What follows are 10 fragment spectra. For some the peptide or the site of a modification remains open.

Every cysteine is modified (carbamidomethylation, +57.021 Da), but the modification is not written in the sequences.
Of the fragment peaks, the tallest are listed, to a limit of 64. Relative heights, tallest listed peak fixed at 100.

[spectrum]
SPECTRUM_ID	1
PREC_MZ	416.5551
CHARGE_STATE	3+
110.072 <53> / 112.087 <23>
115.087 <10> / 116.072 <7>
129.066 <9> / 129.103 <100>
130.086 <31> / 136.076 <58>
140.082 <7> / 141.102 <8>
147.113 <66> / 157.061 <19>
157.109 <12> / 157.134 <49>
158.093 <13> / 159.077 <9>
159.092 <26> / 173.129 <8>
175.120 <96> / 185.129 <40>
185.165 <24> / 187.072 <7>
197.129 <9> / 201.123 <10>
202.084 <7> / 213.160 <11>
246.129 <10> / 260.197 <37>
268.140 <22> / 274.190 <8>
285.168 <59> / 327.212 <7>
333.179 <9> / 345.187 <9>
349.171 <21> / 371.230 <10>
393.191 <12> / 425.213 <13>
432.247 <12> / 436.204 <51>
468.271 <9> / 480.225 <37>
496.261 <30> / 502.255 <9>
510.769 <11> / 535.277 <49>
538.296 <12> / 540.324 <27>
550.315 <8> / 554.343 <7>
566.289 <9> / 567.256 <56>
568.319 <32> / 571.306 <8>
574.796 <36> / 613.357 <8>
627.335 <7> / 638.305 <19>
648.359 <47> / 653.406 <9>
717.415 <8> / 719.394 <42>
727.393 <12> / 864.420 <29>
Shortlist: {"VQRPSLSSSMR": 0.99}
Calculated mass: 1246.6452 Da
Mass error: -1.4 ppm
Cleavages seen: 8 of 10
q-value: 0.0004
Precursor neutral mass: 1246.643 Da
Assigned peaks: 175.120 y1; 393.191 y3; 480.225 y4; 567.256 y5; 864.420 y8; 510.769 y9++; 574.796 y10++; 568.319 b5; 157.109 y1-H2O; 158.093 y1-NH3; 502.255 y9-NH3++; 566.289 y10-NH3++; 550.315 b5-H2O; 540.324 a5; 112.087 imm(R-NH3)

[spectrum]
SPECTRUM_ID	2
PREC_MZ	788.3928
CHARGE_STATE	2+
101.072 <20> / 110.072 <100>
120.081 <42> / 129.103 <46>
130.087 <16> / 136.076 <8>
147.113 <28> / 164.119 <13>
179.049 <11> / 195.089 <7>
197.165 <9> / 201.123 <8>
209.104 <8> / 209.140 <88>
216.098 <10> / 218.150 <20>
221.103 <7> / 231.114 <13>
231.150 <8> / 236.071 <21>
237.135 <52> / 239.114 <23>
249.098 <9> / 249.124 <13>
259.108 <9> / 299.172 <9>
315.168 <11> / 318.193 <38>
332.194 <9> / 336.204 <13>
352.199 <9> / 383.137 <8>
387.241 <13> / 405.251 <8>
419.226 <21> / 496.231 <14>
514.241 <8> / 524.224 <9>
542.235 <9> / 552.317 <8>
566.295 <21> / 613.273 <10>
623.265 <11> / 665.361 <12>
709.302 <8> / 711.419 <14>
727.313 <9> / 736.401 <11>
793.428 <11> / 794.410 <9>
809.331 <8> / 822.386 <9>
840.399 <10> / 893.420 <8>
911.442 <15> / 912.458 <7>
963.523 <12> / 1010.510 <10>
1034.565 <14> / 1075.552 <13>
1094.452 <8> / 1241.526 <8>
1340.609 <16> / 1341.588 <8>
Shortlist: {"EFQHANIAVFSNAK": 0.90}
Calculated mass: 1574.7841 Da
Mass error: -8.3 ppm
Cleavages seen: 10 of 13
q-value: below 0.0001
Precursor neutral mass: 1574.771 Da
Assigned peaks: 147.113 y1; 218.150 y2; 332.194 y3; 419.226 y4; 566.295 y5; 665.361 y6; 736.401 y7; 963.523 y9; 1034.565 y10; 542.235 b4; 613.273 b5; 727.313 b6; 840.399 b7; 911.442 b8; 1010.510 b9; 129.103 y1-H2O; 130.087 y1-NH3; 201.123 y2-NH3; 315.168 y3-NH3; 259.108 b2-H2O; 524.224 b4-H2O; 709.302 b6-H2O; 822.386 b7-H2O; 893.420 b8-H2O; 249.124 a2; 514.241 a4; 209.104 int. HA; 299.172 int. ANI; 101.072 imm(Q); 110.072 imm(H); 120.081 imm(F)

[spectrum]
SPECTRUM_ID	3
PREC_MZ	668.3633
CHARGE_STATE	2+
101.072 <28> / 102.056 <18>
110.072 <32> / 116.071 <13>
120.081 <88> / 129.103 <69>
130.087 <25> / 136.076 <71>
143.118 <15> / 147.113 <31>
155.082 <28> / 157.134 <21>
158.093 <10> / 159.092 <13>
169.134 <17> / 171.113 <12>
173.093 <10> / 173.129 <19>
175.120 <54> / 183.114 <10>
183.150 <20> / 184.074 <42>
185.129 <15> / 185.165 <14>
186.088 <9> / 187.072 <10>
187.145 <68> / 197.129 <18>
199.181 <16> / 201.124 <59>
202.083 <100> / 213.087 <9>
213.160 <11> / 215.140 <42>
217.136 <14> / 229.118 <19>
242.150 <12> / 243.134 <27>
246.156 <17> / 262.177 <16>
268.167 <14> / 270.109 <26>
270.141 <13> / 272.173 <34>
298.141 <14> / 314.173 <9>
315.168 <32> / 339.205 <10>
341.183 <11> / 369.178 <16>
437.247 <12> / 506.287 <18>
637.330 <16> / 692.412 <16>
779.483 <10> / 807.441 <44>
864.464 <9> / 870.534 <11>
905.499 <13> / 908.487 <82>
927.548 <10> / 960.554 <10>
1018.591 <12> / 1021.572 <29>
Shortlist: {"SNLLTGLAEYVR": 0.99}
Calculated mass: 1334.7194 Da
Mass error: -5.5 ppm
Cleavages seen: 7 of 11
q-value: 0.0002
Precursor neutral mass: 1334.712 Da
Assigned peaks: 175.120 y1; 437.247 y3; 637.330 y5; 807.441 y7; 908.487 y8; 1021.572 y9; 202.083 b2; 315.168 b3; 158.093 y1-NH3; 184.074 b2-H2O; 298.141 b3-NH3; 242.150 int. GLA; 314.173 int. LAE; 102.056 imm(E); 136.076 imm(Y)

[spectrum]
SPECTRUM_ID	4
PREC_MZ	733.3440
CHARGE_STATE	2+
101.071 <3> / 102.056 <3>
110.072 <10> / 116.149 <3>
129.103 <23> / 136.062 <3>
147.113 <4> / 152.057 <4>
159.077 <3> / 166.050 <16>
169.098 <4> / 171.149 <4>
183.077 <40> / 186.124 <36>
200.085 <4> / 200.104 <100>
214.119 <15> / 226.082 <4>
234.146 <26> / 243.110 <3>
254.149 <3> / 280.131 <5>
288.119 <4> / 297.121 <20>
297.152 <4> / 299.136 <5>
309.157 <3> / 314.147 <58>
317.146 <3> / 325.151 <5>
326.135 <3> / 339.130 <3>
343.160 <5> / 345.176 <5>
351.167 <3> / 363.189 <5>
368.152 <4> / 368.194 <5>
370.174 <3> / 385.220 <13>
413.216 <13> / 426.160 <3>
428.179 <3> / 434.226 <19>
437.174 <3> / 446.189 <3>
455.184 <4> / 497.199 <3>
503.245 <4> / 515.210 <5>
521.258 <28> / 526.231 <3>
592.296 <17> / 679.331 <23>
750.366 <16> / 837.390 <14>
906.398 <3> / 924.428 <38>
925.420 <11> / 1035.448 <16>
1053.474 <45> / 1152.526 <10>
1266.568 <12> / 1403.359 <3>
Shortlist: {"AQNVESSASASAESK": 0.99}
Calculated mass: 1464.6692 Da
Mass error: +2.9 ppm
Cleavages seen: 13 of 14
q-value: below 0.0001
Precursor neutral mass: 1464.673 Da
Assigned peaks: 147.113 y1; 234.146 y2; 363.189 y3; 434.226 y4; 521.258 y5; 592.296 y6; 679.331 y7; 750.366 y8; 837.390 y9; 924.428 y10; 1053.474 y11; 200.104 b2; 314.147 b3; 413.216 b4; 129.103 y1-H2O; 345.176 y3-H2O; 503.245 y5-H2O; 183.077 b2-NH3; 297.121 b3-NH3; 385.220 a4; 159.077 int. SA; 186.124 int. NV-CO; 214.119 int. NV; 243.110 int. QN; 288.119 int. SAE; 317.146 int. SASA; 325.151 int. NVE-H2O; 343.160 int. NVE; 101.071 imm(Q); 102.056 imm(E)

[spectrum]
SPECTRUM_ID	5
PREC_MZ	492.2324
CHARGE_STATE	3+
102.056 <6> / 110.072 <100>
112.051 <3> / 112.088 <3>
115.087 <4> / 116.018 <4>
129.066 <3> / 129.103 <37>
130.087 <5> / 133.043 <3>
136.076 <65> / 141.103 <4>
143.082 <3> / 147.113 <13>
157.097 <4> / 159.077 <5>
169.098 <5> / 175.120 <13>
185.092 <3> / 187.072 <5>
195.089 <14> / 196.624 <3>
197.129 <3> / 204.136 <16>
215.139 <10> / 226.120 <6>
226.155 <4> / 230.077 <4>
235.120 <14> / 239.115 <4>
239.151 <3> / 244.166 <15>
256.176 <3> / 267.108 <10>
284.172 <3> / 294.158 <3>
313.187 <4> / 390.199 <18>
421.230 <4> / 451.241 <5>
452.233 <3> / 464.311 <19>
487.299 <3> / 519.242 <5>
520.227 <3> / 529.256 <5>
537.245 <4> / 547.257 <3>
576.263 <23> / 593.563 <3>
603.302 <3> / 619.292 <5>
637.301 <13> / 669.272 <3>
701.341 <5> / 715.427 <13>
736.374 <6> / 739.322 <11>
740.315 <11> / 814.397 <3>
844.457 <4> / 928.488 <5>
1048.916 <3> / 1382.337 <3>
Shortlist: {"GQGHVSAVYGEGEGK": 0.90}
Calculated mass: 1473.6848 Da
Mass error: -6.4 ppm
Cleavages seen: 7 of 14
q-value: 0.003
Precursor neutral mass: 1473.675 Da
Assigned peaks: 147.113 y1; 204.136 y2; 390.199 y4; 519.242 y5; 576.263 y6; 739.322 y7; 637.301 b7; 736.374 b8; 129.103 y1-H2O; 130.087 y1-NH3; 619.292 b7-H2O; 159.077 int. SA; 187.072 int. GE; 195.089 int. GH; 294.158 int. GHV; 102.056 imm(E); 110.072 imm(H); 136.076 imm(Y)

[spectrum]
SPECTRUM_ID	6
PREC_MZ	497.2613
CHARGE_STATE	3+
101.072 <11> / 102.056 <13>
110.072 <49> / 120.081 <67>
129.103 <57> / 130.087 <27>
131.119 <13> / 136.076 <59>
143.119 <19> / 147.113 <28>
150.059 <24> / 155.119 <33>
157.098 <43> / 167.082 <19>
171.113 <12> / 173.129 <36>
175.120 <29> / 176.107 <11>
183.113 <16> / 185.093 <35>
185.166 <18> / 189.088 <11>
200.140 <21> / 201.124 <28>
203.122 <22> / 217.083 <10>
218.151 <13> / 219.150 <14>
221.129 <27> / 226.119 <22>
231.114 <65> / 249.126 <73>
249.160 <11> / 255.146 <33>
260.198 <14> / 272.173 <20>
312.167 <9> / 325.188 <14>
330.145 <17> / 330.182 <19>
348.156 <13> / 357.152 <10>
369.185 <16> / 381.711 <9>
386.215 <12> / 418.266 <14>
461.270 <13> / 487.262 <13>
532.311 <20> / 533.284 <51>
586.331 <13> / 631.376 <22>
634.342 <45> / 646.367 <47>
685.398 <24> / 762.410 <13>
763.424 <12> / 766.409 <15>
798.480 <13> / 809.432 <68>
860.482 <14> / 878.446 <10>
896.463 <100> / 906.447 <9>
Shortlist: {"VPQMAESISEGTLK": 0.90}
Calculated mass: 1488.7494 Da
Mass error: +8.5 ppm
Cleavages seen: 5 of 13
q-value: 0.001
Precursor neutral mass: 1488.762 Da
Assigned peaks: 147.113 y1; 260.198 y2; 418.266 y4; 634.342 y6; 325.188 b3; 129.103 y1-H2O; 130.087 y1-NH3; 201.124 y4-NH3++; 101.072 imm(Q); 102.056 imm(E)

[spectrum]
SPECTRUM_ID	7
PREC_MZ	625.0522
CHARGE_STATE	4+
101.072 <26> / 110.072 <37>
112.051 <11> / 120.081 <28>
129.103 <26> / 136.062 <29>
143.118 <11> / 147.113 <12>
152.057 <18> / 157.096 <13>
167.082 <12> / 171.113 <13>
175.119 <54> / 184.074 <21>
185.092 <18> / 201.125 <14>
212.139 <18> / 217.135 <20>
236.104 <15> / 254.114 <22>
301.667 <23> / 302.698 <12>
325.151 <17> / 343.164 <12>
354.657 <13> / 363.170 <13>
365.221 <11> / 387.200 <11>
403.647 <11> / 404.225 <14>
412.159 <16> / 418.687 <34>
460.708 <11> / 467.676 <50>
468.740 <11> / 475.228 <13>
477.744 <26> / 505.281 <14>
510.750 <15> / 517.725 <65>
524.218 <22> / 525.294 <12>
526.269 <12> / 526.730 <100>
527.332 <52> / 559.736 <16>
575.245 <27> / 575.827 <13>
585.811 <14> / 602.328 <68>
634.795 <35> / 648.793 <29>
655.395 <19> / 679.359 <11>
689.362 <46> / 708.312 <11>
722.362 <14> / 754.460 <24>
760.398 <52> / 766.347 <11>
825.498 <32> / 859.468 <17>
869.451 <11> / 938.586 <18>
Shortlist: {"RRETVDT[+79.9663]NPFPSSAVASPTTAGR": 0.45, "RRET[+79.9663]VDTNPFPSSAVASPTTAGR": 0.45}
Localization is not certain.
Precursor neutral mass: 2496.180 Da
Assigned peaks for the leading candidate: 175.119 y1; 404.225 y4; 505.281 y5; 602.328 y6; 301.667 y6++; 689.362 y7; 760.398 y8; 859.468 y9; 526.730 b8++; 648.793 b10++; 387.200 y4-NH3; 525.294 b4-H2O; 526.269 b4-NH3; 460.708 b7-H2O++; 477.744 b8-H3PO4++; 517.725 b8-H2O++; 143.118 int. AV-CO; 157.096 int. PS-CO; 167.082 int. PS-H2O; 171.113 int. AV; 185.092 int. PS; 201.125 int. TV; 343.164 int. PSSA; 120.081 imm(F)

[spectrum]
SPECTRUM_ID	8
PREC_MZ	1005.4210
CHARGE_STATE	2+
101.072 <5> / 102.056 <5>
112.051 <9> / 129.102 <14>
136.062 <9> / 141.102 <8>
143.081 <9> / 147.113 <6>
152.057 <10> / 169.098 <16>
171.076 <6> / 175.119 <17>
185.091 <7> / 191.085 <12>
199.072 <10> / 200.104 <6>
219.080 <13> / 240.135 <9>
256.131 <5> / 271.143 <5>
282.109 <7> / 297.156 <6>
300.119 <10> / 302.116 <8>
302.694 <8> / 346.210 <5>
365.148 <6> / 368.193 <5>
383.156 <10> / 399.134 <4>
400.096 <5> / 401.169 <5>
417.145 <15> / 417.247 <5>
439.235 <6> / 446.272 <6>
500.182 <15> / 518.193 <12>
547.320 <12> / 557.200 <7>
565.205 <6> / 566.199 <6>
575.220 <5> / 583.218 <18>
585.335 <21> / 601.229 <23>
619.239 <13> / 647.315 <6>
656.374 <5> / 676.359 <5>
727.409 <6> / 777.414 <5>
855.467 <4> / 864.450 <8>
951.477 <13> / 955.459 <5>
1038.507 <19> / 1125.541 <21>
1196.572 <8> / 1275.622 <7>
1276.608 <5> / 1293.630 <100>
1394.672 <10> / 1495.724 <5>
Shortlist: {"SMT[+79.9663]DTTPASSSSTETSALR": 0.90, "S[+79.9663]MTDTTPASSSSTETSALR": 0.05}
Localization is not certain.
Calculated mass: 2008.8296 Da
Mass error: -1.1 ppm
Cleavages seen: 15 of 18
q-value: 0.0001
Precursor neutral mass: 2008.827 Da
Assigned peaks for the leading candidate: 175.119 y1; 446.272 y4; 547.320 y5; 676.359 y6; 777.414 y7; 864.450 y8; 951.477 y9; 1038.507 y10; 1125.541 y11; 1196.572 y12; 1293.630 y13; 647.315 y13++; 1394.672 y14; 1495.724 y15; 219.080 b2; 400.096 b3; 1275.622 y13-H2O; 1276.608 y13-NH3; 302.116 b3-H3PO4; 417.145 b4-H3PO4; 518.193 b5-H3PO4; 619.239 b6-H3PO4; 191.085 a2; 141.102 int. PA-CO; 169.098 int. PA; 256.131 int. PAS; 102.056 imm(E)

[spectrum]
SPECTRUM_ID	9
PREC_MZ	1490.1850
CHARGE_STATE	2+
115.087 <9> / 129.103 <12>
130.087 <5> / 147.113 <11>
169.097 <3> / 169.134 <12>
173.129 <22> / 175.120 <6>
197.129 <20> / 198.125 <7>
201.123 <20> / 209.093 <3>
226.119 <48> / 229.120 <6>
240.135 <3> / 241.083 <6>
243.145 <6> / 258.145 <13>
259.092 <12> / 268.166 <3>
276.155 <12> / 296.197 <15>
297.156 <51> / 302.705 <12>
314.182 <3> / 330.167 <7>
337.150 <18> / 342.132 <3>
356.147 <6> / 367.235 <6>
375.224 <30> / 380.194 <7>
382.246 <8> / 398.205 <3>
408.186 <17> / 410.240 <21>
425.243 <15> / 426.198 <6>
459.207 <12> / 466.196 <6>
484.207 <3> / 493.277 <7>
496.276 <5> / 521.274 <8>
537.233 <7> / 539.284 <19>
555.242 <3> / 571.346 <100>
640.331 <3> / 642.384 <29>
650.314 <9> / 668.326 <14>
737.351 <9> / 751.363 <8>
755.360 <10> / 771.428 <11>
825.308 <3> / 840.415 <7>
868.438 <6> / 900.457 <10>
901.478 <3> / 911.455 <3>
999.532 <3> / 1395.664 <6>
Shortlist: {"TVEEPQALEETAAVETS[+79.9663]DVEEAPVVEK": 0.60, "TVEEPQALEETAAVET[+79.9663]SDVEEAPVVEK": 0.40}
Localization is not certain.
Precursor neutral mass: 2978.355 Da
Assigned peaks for the leading candidate: 147.113 y1; 276.155 y2; 375.224 y3; 571.346 y5; 642.384 y6; 771.428 y7; 900.457 y8; 999.532 y9; 201.123 b2; 330.167 b3; 459.207 b4; 755.360 b7; 868.438 b8; 129.103 y1-H2O; 130.087 y1-NH3; 258.145 y2-H2O; 737.351 b7-H2O; 173.129 a2; 169.097 int. AP; 169.134 int. PV-CO; 197.129 int. PV; 198.125 int. PQ-CO; 226.119 int. PQ; 229.120 int. VE; 241.083 int. EE-H2O; 259.092 int. EE; 268.166 int. APV; 296.197 int. PVV; 297.156 int. PQA; 356.147 int. EEP; 367.235 int. APVV; 410.240 int. PQAL; 425.243 int. PVVE; 426.198 int. EPQA; 484.207 int. EEPQ; 539.284 int. PQALE; 668.326 int. PQALEE

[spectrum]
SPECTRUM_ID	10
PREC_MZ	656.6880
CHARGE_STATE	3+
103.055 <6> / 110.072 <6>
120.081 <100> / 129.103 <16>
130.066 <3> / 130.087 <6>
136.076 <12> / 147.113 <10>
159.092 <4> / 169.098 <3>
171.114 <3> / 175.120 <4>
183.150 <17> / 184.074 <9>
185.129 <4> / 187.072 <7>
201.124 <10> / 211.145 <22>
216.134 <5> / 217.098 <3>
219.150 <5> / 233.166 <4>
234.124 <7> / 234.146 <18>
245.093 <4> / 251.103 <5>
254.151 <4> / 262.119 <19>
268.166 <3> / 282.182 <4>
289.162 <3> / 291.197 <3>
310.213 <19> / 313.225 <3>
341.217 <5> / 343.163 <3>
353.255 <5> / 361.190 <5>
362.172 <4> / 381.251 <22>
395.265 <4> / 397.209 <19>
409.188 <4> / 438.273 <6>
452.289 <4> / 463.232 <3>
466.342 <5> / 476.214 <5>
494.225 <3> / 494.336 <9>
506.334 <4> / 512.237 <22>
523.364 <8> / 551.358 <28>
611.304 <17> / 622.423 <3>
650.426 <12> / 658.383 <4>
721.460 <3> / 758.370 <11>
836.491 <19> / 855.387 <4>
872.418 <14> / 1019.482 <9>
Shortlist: {"PLVALGVADLFNFVDYSK": 0.99}
Calculated mass: 1967.0404 Da
Mass error: +0.9 ppm
Cleavages seen: 16 of 17
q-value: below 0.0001
Precursor neutral mass: 1967.042 Da
Assigned peaks: 147.113 y1; 234.146 y2; 397.209 y3; 512.237 y4; 611.304 y5; 758.370 y6; 872.418 y7; 1019.482 y8; 211.145 b2; 310.213 b3; 381.251 b4; 494.336 b5; 551.358 b6; 650.426 b7; 721.460 b8; 836.491 b9; 129.103 y1-H2O; 130.087 y1-NH3; 216.134 y2-H2O; 494.225 y4-H2O; 855.387 y7-NH3; 183.150 a2; 353.255 a4; 466.342 a5; 523.364 a6; 171.114 int. VA; 185.129 int. AL; 187.072 int. AD; 234.124 int. FN-CO; 251.103 int. YS; 262.119 int. FN; 341.217 int. VALG; 343.163 int. GVAD; 361.190 int. NFV; 362.172 int. FVD; 409.188 int. FNF; 476.214 int. NFVD; 120.081 imm(F); 136.076 imm(Y)

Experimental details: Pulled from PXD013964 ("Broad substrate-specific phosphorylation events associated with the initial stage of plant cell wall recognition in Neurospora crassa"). Organism: Neurospora crassa. Digestion: trypsin. Instrument for these spectra: Q Exactive.